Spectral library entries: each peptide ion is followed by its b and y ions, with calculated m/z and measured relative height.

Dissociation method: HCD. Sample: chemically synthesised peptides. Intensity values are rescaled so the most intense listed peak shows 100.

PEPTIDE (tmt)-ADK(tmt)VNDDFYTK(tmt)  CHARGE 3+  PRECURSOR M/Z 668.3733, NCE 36
301.207, 8 = b1; 376.276, 24 = y1; 387.250, 11 = b3++;
416.234, 31 = b2; 436.784, 8 = b4++; 477.323, 30 = y2;
493.805, 9 = b5++; 551.319, 65 = b6++; 608.832, 100 = b7++;
640.387, 23 = y3; 682.367, 22 = b8++; 763.898, 9 = b9++;
787.455, 44 = y4; 794.443, 29 = y9++; 814.422, 6 = b10++;
851.956, 6 = y10++; 902.482, 37 = y5; 1017.509, 11 = y6;
1101.630, 5 = b6; 1131.552, 13 = y7; 1216.657, 11 = b7;
1230.620, 4 = y8

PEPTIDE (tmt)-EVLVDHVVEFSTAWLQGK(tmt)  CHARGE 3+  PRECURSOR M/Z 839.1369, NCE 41
359.213, 8 = b1; 376.276, 22 = y1; 433.297, 29 = y2;
458.281, 12 = b2; 461.763, 88 = b6++; 511.298, 25 = b7++;
560.832, 12 = b8++; 561.356, 28 = y3; 571.365, 19 = b3;
625.353, 19 = b9++; 670.434, 13 = b4; 674.440, 22 = y4;
698.887, 2 = b10++; 785.461, 100 = b5; 860.519, 12 = y5;
922.520, 12 = b6; 931.556, 6 = y6; 1021.588, 3 = b7;
1032.604, 5 = y7; 1119.636, 5 = y8; 1120.656, 2 = b8

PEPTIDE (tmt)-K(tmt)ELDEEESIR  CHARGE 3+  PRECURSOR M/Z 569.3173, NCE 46
175.119, 100 = y1; 288.203, 12 = y2; 294.218, 10 = b1++;
358.739, 30 = b2++; 375.235, 36 = y3; 415.281, 9 = b3++;
472.794, 90 = b4++; 504.278, 26 = y4; 537.316, 46 = b5++;
587.428, 4 = b1; 601.837, 42 = b6++; 633.320, 21 = y5;
666.358, 16 = b7++; 709.874, 3 = b8++; 716.471, 4 = b2;
762.363, 45 = y6; 877.390, 10 = y7; 944.582, 6 = b4;
990.474, 10 = y8; 1073.624, 2 = b5; 1119.516, 8 = y9;
1202.667, 2 = b6; 1331.709, 1 = b7

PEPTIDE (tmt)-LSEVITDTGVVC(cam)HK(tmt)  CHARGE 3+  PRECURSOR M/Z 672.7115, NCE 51
257.171, 12 = y2++; 337.186, 2 = y3++; 343.254, 24 = b1;
376.276, 45 = y1; 430.286, 22 = b2; 513.335, 18 = y2;
559.329, 100 = b3; 658.397, 59 = b4; 673.365, 8 = y3;
771.481, 15 = b5; 872.529, 3 = b6; 987.556, 7 = b7;
1145.625, 2 = b9

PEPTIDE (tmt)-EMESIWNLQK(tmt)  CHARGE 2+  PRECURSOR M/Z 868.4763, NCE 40
359.213, 56 = b1; 376.276, 100 = y1; 490.253, 20 = b2;
504.334, 35 = y2; 617.418, 36 = y3; 619.296, 55 = b3;
706.328, 80 = b4; 731.461, 13 = y4; 819.412, 34 = b5;
917.541, 16 = y5; 1005.491, 22 = b6; 1119.534, 12 = b7

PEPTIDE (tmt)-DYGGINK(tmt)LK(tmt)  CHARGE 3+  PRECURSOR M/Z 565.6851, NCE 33
345.197, 100 = b1; 376.276, 79 = y1; 423.812, 20 = y3++;
480.834, 49 = y4++; 489.360, 35 = y2; 508.260, 25 = b2;
537.376, 11 = y5++; 594.397, 64 = y7++; 603.848, 48 = b7++;
622.303, 16 = b4; 660.390, 46 = b8++; 675.929, 98 = y8++;
735.387, 10 = b5; 849.430, 4 = b6; 960.661, 4 = y4

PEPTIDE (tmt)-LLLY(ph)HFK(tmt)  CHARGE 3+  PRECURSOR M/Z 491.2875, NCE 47
330.705, 9 = y3++; 343.254, 82 = b1; 376.276, 53 = y1;
452.220, 2 = y4++; 456.338, 100 = b2; 523.344, 62 = y2;
569.422, 49 = b3; 660.403, 7 = y3; 812.452, 7 = b4

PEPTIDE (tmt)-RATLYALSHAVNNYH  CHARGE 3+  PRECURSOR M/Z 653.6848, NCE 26
156.077, 100 = y1; 319.140, 12 = y2; 386.271, 2 = b1;
417.755, 5 = b5++; 427.699, 15 = y7++; 433.183, 3 = y3;
453.274, 11 = b6++; 471.215, 11 = y8++; 509.816, 23 = b7++;
527.757, 4 = y9++; 547.226, 9 = y4; 553.332, 23 = b8++;
621.861, 29 = b9++; 646.294, 17 = y5; 657.380, 33 = b10++;
706.914, 20 = b11++; 717.331, 20 = y6; 763.936, 13 = b12++;
820.957, 41 = b13++; 854.390, 7 = y7; 902.489, 61 = b14++;
905.541, 6 = b6; 941.422, 10 = y8; 1018.625, 6 = b7;
1105.657, 8 = b8

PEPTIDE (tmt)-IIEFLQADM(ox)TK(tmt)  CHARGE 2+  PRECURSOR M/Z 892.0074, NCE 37
343.254, 100 = b1; 376.276, 58 = y1; 456.338, 48 = b2;
477.323, 22 = y2; 585.381, 73 = b3; 624.359, 11 = y3;
732.449, 46 = b4; 739.386, 4 = y4; 810.423, 5 = y5;
845.533, 31 = b5; 938.481, 4 = y6; 973.592, 21 = b6;
1044.629, 9 = b7; 1051.566, 2 = y7; 1159.656, 16 = b8;
1198.634, 2 = y8; 1327.677, 1 = y9; 1440.761, 2 = y10

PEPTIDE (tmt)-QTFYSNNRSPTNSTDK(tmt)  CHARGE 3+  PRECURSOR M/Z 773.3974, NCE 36
358.229, 40 = b1; 376.276, 100 = y1; 459.276, 21 = b2;
491.303, 12 = y2; 496.267, 10 = y7++; 539.783, 4 = y8++;
592.350, 13 = y3; 606.345, 28 = b3; 617.833, 4 = y9++;
620.817, 26 = b8++; 664.333, 11 = b9++; 674.855, 5 = y10++;
679.382, 18 = y4; 731.876, 6 = y11++; 769.408, 25 = b4;
775.392, 10 = y12++; 793.425, 17 = y5; 820.405, 7 = b12++;
856.440, 14 = b5; 856.924, 13 = y13++; 894.473, 11 = y6;
914.445, 4 = b14++; 930.458, 22 = y14++; 970.483, 14 = b6;
971.958, 60 = b15++; 980.982, 57 = y15++; 991.526, 38 = y7;
1078.558, 21 = y8; 1084.526, 9 = b7; 1327.659, 4 = b9

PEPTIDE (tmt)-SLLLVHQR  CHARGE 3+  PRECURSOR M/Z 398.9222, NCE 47
175.119, 44 = y1; 220.622, 11 = y3++; 303.178, 22 = y2;
317.202, 100 = b1; 430.286, 89 = b2; 440.236, 24 = y3;
539.305, 9 = y4; 543.370, 33 = b3; 652.389, 4 = y5;
656.454, 2 = b4